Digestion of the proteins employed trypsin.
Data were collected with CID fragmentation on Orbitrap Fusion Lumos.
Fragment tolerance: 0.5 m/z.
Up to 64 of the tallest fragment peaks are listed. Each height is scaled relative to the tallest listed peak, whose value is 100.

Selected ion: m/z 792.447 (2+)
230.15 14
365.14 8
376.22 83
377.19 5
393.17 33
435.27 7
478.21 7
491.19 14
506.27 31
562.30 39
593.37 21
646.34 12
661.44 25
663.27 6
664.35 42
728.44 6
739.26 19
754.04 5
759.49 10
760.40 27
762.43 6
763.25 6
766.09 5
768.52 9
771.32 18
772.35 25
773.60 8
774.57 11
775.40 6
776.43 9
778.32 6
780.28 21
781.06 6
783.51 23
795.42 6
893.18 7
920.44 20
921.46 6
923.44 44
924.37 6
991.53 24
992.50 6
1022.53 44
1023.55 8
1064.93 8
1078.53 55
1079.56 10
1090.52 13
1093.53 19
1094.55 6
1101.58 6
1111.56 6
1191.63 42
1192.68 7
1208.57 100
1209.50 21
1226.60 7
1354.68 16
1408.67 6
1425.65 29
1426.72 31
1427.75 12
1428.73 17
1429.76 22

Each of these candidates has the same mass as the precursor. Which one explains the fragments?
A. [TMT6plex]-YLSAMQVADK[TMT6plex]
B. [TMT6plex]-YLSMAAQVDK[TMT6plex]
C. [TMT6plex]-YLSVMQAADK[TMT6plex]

Choose A, [TMT6plex]-YLSAMQVADK[TMT6plex]. How many b and y ions does each candidate match? 17 for A, 11 for B and 12 for C.

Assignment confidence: almost certain, 99%
Explained peaks: a1 365.14; y1 376.22; y1 13C 377.19; b1 393.17; a2 478.21; y2 491.19; b2 506.27; y3 562.30; b3 593.37; b4-18 646.34; y4 661.44; b4 664.35; y5-18 771.32; y5-17 772.35; b5-17 778.32; p-18(2+) 783.51; b5 795.42; y6 920.44; y6 13C 921.46; b6 923.44; b6 13C 924.37; y7 991.53; y7 13C 992.50; b7 1022.53; b7 13C 1023.55; y8 1078.53; y8 13C 1079.56; b8 1093.53; b8 13C 1094.55; y9 1191.63; y9 13C 1192.68; b9 1208.57; b9 13C 1209.50